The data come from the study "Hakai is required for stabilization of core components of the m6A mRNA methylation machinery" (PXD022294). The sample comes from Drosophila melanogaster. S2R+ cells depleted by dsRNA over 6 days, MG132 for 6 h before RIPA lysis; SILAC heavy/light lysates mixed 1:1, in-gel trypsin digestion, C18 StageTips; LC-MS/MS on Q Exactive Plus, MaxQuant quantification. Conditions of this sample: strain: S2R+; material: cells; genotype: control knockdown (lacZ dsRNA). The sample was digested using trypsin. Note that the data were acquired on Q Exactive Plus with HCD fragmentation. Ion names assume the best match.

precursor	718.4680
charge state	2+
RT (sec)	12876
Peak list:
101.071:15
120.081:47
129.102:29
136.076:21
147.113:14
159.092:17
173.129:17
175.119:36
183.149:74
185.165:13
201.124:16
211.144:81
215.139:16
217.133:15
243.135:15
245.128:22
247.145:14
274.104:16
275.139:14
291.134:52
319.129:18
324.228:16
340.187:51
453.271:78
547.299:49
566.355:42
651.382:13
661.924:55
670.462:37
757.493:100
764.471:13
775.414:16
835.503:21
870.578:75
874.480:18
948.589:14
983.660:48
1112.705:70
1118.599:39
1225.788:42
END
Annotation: 173.129 int IS-CO; 175.119 y1; 183.149 a2; 201.124 int IS; 211.144 b2; 215.139 int IE-CO; 243.135 int IE; 324.228 b3; 340.187 int PIE; 453.271 b4; 566.355 b5; 661.924 y12++; 670.462 y6; 757.493 y7; 870.578 y8; 983.660 y9; 1112.705 y10; 1225.788 y11
Putative peptide: IPIELISGIIVLR
Certainty: 0.99
Calculated monoisotopic mass: 1434.9174 Da
Bonds covered: 8 of 12
From protein: DNA repair endonuclease XPF (mei-9, Q24087)
Neutral mass: 1434.921 Da